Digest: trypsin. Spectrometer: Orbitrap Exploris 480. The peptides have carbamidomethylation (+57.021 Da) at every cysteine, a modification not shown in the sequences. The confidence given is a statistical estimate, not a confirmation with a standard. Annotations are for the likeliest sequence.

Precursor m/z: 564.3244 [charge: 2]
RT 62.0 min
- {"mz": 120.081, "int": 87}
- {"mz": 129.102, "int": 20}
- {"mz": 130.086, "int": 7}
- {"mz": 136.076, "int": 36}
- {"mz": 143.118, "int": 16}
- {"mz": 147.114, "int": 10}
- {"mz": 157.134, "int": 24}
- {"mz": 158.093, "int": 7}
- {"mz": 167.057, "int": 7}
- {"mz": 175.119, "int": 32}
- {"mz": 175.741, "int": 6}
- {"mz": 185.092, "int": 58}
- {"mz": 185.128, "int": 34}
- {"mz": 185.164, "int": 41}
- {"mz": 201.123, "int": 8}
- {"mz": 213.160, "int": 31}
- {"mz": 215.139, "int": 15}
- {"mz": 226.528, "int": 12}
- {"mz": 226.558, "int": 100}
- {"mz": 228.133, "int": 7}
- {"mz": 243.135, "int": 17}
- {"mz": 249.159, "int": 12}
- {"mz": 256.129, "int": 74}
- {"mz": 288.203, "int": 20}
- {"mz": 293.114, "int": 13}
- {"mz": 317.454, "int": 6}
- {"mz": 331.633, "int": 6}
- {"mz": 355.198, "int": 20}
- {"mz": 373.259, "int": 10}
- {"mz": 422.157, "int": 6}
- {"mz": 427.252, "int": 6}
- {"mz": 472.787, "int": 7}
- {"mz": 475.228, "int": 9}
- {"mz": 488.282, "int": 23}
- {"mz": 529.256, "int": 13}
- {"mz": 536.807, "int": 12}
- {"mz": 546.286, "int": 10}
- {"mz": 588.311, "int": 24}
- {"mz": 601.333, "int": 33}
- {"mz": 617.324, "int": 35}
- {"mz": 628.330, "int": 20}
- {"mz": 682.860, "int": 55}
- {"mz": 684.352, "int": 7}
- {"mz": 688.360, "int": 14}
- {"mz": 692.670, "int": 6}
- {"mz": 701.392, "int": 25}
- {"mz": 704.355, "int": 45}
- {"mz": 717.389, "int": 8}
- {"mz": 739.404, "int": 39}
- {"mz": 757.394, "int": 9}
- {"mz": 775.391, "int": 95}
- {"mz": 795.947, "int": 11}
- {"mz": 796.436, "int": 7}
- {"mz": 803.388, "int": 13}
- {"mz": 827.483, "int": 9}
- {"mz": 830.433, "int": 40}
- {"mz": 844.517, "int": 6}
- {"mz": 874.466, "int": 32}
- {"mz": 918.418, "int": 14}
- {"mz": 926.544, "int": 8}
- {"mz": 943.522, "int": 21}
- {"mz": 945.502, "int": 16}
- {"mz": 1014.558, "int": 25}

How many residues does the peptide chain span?
The peptide is 10 residues long.

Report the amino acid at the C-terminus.
Arginine, symbol R.

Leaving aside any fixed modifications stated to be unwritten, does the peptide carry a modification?
None.

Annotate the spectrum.
y1+: 175.119
y4+: 475.228
y5+: 588.311
y6+: 701.392
y7+: 830.433
y8+: 943.522
y9+: 1014.558
b2+: 185.128
b4+: 427.252
y1-NH3+: 158.093
a2+: 157.134

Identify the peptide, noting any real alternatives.
IAIEILNEGR
Estimated probability: 99%
Next best: none close
Probably co-isolated: KAVDDVFDDAEDVVR/3 at m/z 564.94, with y4+ 488.282, y5+ 617.324, b6+ 628.330, y6+ 688.360, y7+ 803.388, y8+ 918.418